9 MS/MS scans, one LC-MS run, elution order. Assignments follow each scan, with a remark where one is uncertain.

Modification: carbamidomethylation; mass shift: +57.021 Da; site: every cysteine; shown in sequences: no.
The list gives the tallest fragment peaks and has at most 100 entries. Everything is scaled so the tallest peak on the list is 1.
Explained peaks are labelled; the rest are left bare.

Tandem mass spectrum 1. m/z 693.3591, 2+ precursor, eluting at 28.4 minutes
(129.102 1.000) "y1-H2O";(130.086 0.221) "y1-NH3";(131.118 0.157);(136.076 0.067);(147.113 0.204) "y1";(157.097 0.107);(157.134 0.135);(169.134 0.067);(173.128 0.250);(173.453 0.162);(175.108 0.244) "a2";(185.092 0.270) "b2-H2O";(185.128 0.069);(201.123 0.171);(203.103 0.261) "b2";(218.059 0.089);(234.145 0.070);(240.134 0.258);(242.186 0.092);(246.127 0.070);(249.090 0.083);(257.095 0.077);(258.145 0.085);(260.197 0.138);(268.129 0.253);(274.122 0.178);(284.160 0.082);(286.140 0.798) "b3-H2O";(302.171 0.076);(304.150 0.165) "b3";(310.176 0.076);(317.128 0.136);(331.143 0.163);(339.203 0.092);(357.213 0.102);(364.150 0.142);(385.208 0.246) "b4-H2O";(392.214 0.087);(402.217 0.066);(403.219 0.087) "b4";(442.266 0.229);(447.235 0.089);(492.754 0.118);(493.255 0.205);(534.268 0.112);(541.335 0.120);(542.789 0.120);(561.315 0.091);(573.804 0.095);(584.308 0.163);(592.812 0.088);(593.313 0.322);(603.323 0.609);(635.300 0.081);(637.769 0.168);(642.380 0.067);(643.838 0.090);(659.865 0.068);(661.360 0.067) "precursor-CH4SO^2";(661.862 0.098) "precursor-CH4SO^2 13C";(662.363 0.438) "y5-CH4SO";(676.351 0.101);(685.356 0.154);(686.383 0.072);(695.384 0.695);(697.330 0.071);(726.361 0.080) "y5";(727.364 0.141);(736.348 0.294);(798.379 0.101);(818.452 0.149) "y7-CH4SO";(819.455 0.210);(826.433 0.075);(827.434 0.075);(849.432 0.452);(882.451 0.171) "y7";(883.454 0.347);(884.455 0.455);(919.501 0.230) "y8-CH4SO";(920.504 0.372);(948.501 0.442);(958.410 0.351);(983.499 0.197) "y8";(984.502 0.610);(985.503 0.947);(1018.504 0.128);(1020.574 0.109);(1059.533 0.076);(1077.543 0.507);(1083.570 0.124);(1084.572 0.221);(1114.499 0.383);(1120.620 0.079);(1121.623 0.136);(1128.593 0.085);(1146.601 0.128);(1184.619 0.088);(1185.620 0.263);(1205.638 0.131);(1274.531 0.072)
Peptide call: TTTVTGVEM(ox)FRK
Estimated probability: 90%
Monoisotopic mass: 1384.7021 Da
Bonds covered: 6 of 11
Likely interfering peptide: ICGVCTYSHYK, 2+, precursor 694.31. Ions: b2 274.122, y2 310.176, b3 331.143, y3 447.235, y4 534.268, y5 697.330, y6 798.379, y7 958.410, y9 1114.499, y10 1274.531

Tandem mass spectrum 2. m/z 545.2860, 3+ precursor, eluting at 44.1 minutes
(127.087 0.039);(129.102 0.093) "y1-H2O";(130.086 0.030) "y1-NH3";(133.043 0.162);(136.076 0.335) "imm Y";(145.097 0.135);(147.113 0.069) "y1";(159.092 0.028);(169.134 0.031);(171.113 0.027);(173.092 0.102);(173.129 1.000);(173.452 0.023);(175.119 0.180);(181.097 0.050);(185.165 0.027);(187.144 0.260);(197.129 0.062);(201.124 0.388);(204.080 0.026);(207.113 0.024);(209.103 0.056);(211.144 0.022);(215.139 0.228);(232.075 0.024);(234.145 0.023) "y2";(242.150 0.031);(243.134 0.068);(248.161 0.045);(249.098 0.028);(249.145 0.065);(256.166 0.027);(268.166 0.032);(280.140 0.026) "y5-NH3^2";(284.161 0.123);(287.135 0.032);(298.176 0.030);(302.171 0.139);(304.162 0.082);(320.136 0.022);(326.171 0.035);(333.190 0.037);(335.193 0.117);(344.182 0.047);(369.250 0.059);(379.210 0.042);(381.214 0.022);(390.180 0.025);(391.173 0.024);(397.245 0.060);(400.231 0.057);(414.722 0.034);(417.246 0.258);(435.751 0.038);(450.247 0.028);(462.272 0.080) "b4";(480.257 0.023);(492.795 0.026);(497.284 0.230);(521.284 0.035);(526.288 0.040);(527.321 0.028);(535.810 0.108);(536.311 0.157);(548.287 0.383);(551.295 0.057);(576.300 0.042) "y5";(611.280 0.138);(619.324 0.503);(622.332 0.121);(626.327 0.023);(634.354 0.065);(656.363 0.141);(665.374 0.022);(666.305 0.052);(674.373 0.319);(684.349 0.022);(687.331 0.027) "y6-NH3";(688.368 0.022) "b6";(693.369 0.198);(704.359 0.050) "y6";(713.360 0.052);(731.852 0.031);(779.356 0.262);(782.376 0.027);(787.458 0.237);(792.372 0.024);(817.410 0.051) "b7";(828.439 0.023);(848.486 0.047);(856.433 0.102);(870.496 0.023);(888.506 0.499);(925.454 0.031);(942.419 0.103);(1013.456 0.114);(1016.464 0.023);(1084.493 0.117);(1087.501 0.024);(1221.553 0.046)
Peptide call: KGYIPEELQDQVSK
Estimated probability: 90%
Monoisotopic mass: 1632.8359 Da
Bonds covered: 7 of 13
Likely interfering peptide: SLTLEPLSTK, 2+, precursor 544.81. Ions: b2 201.124, y2 248.161, b3 302.171, y3 335.193, y6 674.373, y7 787.458, y8 888.506

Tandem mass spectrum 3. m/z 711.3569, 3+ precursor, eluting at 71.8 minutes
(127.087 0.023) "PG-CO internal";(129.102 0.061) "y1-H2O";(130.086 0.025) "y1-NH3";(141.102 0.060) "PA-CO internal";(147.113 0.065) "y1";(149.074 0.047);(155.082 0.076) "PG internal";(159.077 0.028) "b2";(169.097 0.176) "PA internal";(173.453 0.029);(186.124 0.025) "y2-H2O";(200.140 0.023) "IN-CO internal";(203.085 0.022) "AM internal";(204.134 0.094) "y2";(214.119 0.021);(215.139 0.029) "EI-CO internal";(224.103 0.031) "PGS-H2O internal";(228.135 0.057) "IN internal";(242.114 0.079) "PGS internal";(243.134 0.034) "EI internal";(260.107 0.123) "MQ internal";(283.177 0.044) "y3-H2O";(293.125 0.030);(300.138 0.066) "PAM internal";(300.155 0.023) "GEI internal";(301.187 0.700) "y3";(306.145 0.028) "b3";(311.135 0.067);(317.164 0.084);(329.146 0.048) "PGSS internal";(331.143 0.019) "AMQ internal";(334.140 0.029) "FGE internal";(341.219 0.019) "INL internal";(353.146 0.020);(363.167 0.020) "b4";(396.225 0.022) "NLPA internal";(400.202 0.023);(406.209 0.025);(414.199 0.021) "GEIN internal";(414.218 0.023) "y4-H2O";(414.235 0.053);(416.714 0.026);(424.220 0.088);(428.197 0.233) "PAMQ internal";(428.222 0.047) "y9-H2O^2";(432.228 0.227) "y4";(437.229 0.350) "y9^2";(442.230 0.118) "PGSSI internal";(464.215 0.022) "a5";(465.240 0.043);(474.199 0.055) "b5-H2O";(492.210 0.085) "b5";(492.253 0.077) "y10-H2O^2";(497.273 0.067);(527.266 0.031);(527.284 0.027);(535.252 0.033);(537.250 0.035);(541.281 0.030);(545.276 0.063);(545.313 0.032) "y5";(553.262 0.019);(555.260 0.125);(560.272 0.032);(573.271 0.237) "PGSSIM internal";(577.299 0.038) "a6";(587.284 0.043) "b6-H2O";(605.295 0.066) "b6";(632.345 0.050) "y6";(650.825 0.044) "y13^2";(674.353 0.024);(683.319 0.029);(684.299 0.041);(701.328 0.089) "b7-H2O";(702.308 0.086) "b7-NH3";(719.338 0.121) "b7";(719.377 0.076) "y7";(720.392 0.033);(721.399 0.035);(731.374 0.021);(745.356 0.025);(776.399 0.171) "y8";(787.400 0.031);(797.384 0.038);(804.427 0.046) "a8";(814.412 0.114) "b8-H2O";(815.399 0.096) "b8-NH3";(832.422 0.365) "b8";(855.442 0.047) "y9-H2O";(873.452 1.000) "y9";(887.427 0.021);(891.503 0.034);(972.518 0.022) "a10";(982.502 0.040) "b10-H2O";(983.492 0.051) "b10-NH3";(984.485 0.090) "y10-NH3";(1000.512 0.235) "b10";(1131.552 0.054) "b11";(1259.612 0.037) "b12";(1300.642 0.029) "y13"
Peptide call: TGFGEINLPAMQPGSSIMPGK
Estimated probability: 99%
Monoisotopic mass: 2131.0442 Da
Bonds covered: 18 of 20

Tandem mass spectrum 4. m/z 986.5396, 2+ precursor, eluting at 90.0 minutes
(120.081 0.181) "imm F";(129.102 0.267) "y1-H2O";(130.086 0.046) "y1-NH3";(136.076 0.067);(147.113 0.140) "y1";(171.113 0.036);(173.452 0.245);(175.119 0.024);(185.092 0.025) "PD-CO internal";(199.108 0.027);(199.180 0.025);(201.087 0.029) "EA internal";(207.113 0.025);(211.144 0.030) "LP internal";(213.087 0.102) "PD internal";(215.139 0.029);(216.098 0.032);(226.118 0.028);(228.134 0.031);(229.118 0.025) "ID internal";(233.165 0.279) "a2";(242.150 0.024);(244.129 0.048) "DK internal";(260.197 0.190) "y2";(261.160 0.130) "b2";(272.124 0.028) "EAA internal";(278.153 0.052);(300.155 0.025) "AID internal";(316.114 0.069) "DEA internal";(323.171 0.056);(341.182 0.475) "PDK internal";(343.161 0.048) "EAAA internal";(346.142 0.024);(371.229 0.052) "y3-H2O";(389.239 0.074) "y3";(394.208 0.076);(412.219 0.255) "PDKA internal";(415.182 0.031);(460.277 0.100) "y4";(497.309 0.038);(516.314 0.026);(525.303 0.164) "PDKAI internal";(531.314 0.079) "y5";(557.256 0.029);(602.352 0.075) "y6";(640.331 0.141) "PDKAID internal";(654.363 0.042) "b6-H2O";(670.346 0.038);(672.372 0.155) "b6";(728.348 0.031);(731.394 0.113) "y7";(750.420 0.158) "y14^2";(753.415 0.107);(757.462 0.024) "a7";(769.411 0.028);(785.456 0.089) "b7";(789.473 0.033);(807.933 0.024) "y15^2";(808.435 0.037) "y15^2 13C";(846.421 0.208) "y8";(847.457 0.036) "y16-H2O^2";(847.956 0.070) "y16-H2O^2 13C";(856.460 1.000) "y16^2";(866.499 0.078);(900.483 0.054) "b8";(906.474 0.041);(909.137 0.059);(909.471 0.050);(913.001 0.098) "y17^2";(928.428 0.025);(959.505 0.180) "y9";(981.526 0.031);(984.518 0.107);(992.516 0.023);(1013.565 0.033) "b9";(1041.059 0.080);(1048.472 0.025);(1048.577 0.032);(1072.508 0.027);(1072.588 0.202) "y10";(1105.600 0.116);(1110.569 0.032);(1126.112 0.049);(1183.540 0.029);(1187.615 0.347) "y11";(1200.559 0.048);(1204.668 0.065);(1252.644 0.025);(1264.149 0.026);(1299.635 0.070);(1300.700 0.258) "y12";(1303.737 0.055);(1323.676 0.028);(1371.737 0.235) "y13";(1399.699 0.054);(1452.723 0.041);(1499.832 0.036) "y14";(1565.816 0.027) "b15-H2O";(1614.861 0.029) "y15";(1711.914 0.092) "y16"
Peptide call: FLPDKAIDLIDEAAAELK
Estimated probability: 99%
Monoisotopic mass: 1971.0565 Da
Bonds covered: 17 of 17

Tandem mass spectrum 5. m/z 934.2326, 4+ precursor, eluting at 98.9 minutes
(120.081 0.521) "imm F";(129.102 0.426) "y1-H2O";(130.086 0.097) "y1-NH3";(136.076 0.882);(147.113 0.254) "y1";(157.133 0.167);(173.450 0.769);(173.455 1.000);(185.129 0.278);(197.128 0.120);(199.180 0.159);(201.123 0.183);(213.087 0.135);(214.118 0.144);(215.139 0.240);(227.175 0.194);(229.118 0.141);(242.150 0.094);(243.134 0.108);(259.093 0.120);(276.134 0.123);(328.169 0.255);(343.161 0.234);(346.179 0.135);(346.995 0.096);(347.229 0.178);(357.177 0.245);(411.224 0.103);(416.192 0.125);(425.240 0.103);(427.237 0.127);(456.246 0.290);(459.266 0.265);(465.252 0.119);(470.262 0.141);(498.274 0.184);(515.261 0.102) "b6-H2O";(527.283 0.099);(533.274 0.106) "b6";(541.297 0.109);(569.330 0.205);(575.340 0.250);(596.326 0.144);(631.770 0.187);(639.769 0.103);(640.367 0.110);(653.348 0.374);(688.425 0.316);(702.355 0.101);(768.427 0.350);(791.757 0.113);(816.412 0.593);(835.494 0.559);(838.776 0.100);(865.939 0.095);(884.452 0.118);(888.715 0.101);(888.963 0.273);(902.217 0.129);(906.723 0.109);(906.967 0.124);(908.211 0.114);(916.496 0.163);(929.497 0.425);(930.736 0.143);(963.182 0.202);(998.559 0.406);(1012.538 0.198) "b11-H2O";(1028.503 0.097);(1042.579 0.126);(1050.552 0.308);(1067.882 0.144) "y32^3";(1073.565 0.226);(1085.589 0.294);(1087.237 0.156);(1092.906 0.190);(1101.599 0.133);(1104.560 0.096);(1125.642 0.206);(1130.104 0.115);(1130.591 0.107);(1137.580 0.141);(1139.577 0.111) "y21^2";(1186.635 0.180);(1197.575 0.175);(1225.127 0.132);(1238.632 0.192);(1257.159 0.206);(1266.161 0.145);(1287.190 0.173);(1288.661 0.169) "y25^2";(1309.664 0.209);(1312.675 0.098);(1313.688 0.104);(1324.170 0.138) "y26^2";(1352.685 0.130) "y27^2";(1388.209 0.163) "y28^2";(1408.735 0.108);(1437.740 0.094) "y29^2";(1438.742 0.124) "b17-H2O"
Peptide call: FGVSAAPVMVAGAGAAVAAEAVEEKTEFDVILKDGGEK
Estimated probability: 60%
Could also be: anything else 40%

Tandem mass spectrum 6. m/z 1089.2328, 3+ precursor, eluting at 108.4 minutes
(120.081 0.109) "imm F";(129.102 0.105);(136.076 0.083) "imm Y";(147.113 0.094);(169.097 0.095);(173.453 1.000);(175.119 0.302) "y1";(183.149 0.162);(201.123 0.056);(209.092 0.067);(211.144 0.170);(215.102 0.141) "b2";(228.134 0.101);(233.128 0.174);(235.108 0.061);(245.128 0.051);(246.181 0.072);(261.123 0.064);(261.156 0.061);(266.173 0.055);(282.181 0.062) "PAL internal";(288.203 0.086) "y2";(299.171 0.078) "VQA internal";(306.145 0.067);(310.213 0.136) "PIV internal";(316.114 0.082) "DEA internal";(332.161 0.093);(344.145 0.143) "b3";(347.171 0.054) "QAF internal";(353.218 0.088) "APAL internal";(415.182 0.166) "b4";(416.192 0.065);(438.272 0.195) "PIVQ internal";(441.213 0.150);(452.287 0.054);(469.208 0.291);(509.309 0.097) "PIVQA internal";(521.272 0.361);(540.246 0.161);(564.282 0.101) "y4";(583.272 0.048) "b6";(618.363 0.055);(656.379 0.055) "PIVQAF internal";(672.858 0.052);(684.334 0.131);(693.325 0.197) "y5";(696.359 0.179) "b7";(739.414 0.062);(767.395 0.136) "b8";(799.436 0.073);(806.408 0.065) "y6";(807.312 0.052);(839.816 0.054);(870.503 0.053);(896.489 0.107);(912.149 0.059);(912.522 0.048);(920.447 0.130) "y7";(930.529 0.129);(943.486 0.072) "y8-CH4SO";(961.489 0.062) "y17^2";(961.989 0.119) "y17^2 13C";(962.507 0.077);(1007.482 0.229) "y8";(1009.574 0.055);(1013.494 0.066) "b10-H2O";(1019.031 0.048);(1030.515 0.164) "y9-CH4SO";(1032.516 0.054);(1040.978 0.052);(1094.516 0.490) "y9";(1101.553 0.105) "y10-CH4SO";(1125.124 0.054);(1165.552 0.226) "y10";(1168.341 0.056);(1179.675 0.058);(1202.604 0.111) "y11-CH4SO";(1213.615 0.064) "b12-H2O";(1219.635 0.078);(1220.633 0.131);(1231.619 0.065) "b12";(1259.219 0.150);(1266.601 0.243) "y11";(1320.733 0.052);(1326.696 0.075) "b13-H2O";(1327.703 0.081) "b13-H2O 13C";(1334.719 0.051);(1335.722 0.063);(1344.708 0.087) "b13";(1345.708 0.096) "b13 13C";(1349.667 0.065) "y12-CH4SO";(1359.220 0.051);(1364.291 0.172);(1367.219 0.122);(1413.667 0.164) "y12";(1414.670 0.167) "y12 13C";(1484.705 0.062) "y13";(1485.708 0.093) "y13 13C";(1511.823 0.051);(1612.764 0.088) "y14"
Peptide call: VDEAPALATYSLLPIVQAFTASSNIEM(ox)EIR
Estimated probability: 99%
Monoisotopic mass: 3264.6588 Da
Bonds covered: 21 of 29

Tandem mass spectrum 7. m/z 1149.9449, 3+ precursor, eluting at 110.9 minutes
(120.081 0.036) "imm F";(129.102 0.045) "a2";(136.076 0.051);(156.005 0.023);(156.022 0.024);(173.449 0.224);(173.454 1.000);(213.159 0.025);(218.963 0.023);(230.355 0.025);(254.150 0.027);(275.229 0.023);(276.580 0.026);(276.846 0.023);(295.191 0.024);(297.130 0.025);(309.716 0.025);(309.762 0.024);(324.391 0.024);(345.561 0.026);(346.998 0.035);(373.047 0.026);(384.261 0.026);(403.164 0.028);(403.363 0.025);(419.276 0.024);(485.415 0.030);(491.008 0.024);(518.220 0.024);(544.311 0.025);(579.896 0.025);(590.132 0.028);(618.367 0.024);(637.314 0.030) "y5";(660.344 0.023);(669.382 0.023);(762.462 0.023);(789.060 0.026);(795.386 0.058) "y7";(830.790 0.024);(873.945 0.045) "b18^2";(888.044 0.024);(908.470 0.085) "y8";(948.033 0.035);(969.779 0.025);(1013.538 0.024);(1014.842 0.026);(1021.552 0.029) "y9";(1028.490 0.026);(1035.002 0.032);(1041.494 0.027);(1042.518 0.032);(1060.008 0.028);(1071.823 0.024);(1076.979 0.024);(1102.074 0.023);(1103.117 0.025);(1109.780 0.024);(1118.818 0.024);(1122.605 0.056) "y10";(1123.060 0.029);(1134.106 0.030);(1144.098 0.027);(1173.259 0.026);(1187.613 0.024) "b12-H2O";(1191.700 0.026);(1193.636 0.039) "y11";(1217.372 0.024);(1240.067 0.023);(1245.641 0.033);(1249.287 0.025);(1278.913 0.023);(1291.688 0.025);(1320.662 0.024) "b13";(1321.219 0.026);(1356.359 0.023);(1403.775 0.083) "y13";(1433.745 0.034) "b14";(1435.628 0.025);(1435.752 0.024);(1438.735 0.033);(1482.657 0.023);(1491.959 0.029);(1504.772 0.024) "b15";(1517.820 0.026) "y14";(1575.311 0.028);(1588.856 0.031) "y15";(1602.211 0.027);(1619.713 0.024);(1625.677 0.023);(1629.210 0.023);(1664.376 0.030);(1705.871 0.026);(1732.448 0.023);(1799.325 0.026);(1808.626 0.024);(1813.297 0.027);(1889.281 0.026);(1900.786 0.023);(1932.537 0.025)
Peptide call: VGLFEPIHGSAPDIAGQGIANPLATILSASMMLR
Estimated probability: 90%
Monoisotopic mass: 3446.8054 Da
Bonds covered: 13 of 33

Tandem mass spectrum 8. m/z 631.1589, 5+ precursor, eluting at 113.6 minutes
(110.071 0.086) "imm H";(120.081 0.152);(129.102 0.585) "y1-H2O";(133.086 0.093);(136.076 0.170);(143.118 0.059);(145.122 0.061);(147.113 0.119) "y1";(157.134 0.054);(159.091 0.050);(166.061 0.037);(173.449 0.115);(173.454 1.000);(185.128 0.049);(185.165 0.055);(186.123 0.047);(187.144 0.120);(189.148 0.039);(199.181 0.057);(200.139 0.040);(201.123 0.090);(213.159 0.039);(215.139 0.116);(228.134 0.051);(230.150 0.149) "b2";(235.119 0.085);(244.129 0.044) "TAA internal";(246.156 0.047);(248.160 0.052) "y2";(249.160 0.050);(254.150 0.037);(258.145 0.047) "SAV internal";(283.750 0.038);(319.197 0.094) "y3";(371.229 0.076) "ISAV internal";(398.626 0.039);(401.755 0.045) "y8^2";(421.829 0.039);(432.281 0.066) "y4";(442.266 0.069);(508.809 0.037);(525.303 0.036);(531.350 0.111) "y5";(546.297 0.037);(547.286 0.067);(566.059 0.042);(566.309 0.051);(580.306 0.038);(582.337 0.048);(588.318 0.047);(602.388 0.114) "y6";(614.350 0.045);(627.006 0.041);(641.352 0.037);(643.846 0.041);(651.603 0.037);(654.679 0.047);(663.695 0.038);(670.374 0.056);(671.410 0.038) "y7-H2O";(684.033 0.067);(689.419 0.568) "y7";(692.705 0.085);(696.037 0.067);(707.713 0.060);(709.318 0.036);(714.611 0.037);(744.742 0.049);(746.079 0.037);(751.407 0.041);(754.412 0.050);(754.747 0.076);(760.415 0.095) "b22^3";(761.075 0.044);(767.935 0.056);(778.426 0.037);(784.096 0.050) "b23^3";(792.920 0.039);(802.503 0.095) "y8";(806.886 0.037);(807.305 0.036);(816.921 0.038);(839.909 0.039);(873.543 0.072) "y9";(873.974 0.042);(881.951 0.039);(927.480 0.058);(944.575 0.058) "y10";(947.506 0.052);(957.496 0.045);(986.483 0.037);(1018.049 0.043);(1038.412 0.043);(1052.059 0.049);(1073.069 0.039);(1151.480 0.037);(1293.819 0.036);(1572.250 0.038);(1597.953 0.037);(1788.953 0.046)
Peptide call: TKPHVNIGTIGHVDHGKTTLTAAISAVLATK
Estimated probability: 90%
Monoisotopic mass: 3150.7513 Da
Bonds covered: 11 of 30

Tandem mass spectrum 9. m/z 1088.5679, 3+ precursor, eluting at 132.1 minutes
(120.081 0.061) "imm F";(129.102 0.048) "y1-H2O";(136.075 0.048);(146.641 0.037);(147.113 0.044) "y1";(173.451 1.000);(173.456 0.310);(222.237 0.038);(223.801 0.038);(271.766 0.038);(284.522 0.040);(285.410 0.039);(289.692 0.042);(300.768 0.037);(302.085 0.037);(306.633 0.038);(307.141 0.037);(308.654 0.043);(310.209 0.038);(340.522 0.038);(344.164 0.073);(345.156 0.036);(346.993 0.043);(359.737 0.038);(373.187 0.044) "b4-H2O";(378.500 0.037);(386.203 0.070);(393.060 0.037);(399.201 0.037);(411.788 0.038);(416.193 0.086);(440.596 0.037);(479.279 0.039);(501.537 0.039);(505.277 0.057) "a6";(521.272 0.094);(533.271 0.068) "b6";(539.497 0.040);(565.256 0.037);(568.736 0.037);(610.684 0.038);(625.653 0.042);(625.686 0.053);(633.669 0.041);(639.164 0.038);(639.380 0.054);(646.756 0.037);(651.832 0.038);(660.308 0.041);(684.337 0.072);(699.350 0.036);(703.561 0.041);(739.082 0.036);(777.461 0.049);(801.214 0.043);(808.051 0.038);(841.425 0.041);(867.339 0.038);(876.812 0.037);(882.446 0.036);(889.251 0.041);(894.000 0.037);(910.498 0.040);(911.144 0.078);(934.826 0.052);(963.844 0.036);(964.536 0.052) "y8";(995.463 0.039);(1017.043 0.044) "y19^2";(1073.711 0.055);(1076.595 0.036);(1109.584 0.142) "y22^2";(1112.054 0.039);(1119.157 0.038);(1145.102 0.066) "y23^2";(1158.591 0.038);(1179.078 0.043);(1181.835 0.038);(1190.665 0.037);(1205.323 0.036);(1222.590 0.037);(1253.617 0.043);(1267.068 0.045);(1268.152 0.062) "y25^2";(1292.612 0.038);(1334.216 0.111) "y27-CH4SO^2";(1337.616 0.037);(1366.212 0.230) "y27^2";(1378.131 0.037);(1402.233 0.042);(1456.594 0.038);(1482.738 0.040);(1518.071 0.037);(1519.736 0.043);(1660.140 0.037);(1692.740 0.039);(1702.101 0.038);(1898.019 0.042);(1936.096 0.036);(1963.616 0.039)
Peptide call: FGVSAAPVM(ox)VAGAGAAVAAEAVEEKTEFDVILK
Estimated probability: 60%
Could also be: anything else 40%

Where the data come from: The study's record names Sulfurospirillum multivorans and Sulfurospirillum cavolei NBRC 109482. Recorded for this sample: material: cells; extract: crude extract, short SDS gel cleanup. Protein cleavage by trypsin. How were the spectra acquired? On Orbitrap Fusion, using HCD.